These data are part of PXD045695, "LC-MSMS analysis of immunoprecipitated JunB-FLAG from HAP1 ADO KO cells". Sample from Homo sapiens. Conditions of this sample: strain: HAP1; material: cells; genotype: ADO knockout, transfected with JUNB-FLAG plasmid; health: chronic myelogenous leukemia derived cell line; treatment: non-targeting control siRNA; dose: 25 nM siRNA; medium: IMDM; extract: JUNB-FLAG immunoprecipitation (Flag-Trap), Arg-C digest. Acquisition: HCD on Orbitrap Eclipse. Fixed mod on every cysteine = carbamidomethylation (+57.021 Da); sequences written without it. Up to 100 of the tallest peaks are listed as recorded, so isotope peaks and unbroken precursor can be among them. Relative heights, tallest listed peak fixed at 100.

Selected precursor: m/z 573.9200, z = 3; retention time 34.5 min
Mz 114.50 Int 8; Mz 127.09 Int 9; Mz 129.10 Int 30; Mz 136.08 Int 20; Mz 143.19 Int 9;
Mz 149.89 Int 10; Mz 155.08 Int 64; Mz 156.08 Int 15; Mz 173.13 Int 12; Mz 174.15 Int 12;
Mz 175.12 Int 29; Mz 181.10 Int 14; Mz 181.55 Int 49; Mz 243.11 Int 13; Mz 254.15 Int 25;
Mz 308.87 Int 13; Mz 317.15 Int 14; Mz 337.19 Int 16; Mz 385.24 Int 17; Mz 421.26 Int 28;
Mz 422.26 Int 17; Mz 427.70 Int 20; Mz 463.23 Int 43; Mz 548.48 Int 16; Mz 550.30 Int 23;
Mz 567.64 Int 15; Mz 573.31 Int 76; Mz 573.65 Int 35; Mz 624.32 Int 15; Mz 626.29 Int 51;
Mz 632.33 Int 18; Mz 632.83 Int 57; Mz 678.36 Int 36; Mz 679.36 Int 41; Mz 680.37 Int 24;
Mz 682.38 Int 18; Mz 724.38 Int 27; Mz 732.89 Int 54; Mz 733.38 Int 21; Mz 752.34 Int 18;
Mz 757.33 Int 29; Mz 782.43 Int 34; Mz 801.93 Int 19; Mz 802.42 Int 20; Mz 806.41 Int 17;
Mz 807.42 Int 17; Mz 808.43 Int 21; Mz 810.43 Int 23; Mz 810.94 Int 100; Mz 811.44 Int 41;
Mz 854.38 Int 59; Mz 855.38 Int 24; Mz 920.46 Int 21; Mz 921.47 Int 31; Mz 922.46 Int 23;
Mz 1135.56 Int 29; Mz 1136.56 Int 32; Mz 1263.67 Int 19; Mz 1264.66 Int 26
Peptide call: TPMYGSQTPMYGSGSR
Confidence: fairly high
Calculated mass: 1718.7392 Da
Error: -0.6 ppm
Explained intensity: 18%
Bonds covered: 5 of 15
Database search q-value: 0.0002
Taxon: Homo sapiens
Peak annotations:
imm(Y): 136.08
y1: 175.12
b2-18: 181.10
y8(2+): 427.70
y5: 463.23
y6: 626.29
y7: 757.33
y8: 854.38
y8+i: 855.38
Likely also present: PGVTVKDVNQQEFVR [z=3] - b2 155.08, b3 254.15, y4 550.30, y5 678.36, y7 920.46